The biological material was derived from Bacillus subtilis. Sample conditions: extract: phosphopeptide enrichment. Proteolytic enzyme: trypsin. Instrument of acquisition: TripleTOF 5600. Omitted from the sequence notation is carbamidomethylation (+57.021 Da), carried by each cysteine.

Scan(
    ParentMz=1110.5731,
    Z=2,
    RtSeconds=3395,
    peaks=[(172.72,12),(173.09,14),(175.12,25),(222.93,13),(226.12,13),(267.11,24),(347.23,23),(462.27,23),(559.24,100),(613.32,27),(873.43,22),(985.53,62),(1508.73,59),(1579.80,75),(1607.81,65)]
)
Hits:
- REGTDLSIITYGAMVHESLK	very likely
Mods: none; Molecular formula: C96H158N26O32S; Calculated monoisotopic mass: 2219.1256 Da; Cleavages seen: 5 of 19; Protein: Pyruvate dehydrogenase E1 component subunit beta (pdhB, P21882); Precursor neutral mass: 2219.132 Da; Order not fixed by the main ion series: R1-D5, L6-I9, T10-M14, H16-E17, S18-K20
Peak annotations: int. HE 267.11, y3 347.23, b5 559.24, y5 613.32, b9 985.53, b14 1508.73, a15 1579.80, b15 1607.81